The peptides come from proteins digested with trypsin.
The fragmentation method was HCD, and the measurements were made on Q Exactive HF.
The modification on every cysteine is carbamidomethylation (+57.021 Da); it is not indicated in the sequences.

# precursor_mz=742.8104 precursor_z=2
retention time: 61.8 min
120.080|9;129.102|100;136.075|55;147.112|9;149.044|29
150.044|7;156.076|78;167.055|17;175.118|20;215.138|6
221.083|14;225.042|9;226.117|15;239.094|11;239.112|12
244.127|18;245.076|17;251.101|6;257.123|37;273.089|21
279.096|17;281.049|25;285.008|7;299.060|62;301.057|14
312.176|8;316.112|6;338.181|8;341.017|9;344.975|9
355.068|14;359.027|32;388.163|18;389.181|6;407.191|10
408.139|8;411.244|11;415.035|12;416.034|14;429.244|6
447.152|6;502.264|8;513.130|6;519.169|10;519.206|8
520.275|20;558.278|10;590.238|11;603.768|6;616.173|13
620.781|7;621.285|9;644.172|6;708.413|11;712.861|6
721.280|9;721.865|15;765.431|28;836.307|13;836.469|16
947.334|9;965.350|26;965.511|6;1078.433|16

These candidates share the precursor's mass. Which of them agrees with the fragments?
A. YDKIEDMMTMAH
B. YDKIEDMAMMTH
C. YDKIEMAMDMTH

(B)

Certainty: firm, 99%
What each peak is: 136.075 Imm-Y, 156.076 y1, 239.112 y2-H2O, 251.101 a2, 257.123 y2, 279.096 b2, 388.163 y3, 389.181 b3-H2O, 407.191 b3, 447.152 internal EDMA, 502.264 b4-H2O, 519.206 y4, 520.275 b4, 590.238 y5, 603.768 y10^2+, 721.280 y6, 836.307 y7, 947.334 y8-H2O, 965.350 y8, 1078.433 y9